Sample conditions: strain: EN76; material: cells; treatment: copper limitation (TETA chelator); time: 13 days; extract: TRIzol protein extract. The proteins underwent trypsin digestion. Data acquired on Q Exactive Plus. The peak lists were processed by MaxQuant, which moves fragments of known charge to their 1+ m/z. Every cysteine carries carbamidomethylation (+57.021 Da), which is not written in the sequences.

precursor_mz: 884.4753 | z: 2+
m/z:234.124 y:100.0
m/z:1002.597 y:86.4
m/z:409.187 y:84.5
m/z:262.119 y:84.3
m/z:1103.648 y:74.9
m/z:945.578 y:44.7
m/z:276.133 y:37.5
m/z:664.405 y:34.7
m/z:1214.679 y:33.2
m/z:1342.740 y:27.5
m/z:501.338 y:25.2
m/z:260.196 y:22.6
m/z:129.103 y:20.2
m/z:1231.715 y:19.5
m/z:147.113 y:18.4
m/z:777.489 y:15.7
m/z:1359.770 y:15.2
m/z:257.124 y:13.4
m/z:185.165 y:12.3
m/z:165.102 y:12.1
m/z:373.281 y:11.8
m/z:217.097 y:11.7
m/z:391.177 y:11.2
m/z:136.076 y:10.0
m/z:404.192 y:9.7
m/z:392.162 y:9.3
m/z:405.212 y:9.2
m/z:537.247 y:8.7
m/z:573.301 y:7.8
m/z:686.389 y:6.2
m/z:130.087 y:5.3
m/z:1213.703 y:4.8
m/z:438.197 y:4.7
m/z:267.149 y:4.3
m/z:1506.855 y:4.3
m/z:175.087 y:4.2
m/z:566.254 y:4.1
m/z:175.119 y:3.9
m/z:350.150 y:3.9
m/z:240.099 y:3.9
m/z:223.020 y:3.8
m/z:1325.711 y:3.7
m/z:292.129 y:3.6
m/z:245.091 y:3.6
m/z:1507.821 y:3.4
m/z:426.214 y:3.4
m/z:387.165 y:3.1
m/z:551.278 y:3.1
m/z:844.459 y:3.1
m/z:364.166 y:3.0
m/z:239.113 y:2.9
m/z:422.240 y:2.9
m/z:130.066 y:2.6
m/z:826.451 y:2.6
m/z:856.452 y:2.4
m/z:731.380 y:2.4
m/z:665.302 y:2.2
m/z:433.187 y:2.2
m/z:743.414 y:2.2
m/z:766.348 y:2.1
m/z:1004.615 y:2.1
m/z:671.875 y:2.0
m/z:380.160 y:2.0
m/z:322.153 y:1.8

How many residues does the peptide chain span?
The peptide is 15 residues long.

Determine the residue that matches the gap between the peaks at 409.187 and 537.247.
A residue mass of 128.059, that of glutamine (Q), matches the observed gap of 128.060.

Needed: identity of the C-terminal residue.
K (lysine).

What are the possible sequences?
1. NFFQQTGPALYQILK	99%

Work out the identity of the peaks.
[(147.113, "y1 +K"), (260.196, "y2 +L"), (373.281, "y3 +I"), (501.338, "y4 +Q"), (664.405, "y5 +Y"), (777.489, "y6 +L"), (945.578, "y8 +PA"), (1002.597, "y9 +G"), (1103.648, "y10 +T"), (1231.715, "y11 +Q"), (1359.770, "y12 +Q"), (1506.855, "y13 +F"), (262.119, "b2 +NF"), (409.187, "b3 +F"), (537.247, "b4 +Q"), (665.302, "b5 +Q"), (766.348, "b6 +T"), (129.103, "y1-H2O"), (130.087, "y1-NH3"), (1213.703, "y11-H2O"), (1214.679, "y11-NH3"), (1342.740, "y12-NH3"), (671.875, "y12-NH3++"), (245.091, "b2-NH3"), (391.177, "b3-H2O"), (392.162, "b3-NH3"), (234.124, "a2"), (257.124, "int QQ"), (276.133, "int FQ"), (292.129, "int YQ"), (404.192, "int FQQ"), (405.212, "int LYQ"), (573.301, "int PALYQ"), (686.389, "int PALYQI"), (136.076, "immonium Y")]

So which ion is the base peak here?
The ion observed at m/z 234.124 is a2. It represents the first 2 residues (NF), charge 1+, minus CO.

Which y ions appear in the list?
y1, y2, y3, y4, y5, y6, y8, y9, y10, y11, y12 and y13.

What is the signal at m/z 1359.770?
m/z 1359.770, ion y12, the last 12 residues (QQTGPALYQILK), charge 1+.